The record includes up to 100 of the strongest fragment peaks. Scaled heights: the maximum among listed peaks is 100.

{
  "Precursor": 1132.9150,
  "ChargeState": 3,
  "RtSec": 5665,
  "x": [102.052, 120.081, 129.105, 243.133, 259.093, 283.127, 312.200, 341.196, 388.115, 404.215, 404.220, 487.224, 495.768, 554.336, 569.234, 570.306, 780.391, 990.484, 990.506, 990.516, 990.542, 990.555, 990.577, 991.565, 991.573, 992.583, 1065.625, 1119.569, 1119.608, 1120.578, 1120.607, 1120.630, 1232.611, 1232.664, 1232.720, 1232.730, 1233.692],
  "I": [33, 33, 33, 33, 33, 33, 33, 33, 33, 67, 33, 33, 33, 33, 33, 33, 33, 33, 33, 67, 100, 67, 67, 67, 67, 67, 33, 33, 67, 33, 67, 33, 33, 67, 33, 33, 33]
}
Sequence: KPQTVVVT(ph)EVEEM(ox)EVEQIIEPLTFQSAAR
How sure: 55%
Not ruled out: KPQT(ph)VVVTEVEEM(ox)EVEQIIEPLTFQSAAR (35%)
Protein match: Armadillo-like repeats domain-containing protein (CHLRE_09g402950v5, A0A2K3DCP5) | Species: Chlamydomonas reinhardtii
Fragment assignments (top candidate): y9 at 990.542 | y11 at 1232.664 | imm F at 120.081 | y4 at 404.220 | y9++ at 495.768 | b5 at 554.336 | y7 at 780.391 | y10 at 1119.569 | y10 isotope at 1120.578 | y21++ at 1232.611

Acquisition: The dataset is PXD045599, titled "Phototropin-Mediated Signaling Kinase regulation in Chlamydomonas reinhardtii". The origin of the sample is Chlamydomonas reinhardtii. Protease for the digest: trypsin. Run on TripleTOF 5600.